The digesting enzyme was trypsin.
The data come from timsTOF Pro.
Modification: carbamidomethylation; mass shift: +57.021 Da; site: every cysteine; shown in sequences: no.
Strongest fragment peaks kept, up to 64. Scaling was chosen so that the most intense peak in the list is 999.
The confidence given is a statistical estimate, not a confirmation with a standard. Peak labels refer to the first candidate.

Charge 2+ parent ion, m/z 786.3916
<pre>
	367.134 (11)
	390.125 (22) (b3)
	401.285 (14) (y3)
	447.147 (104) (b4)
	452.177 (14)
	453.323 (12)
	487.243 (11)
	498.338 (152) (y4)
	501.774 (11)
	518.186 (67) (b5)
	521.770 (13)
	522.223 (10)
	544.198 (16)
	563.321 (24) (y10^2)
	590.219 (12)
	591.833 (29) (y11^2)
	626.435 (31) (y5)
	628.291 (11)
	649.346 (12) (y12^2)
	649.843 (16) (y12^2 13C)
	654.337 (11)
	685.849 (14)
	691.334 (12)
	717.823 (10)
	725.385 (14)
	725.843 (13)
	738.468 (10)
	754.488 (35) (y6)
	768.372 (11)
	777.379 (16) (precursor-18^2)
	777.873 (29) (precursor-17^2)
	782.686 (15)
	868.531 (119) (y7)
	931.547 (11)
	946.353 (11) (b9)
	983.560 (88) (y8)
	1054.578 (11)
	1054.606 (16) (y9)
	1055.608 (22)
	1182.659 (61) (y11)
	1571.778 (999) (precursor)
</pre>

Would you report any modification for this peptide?
Yes, it has cyclisation to pyroglutamate on the N-terminus.

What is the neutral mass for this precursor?
Neutral mass = 2 × (m/z − 1.00728) = 1570.769 Da.

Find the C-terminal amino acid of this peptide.
R, arginine.

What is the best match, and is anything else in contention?
[Gln->pyro-Glu]-QYDGAADNQKPLIR - firm, 99%

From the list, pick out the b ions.
b3, b4, b5 and b9.

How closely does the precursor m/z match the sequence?
Error -3.4 ppm vs. calculated m/z 786.3943.

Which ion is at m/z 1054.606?
Peak at m/z 1054.606, assigned y9: the last 9 residues (ADNQKPLIR), charge 1+.

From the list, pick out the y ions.
y3, y4, y5, y6, y7, y8, y9, y10, y11 and y12.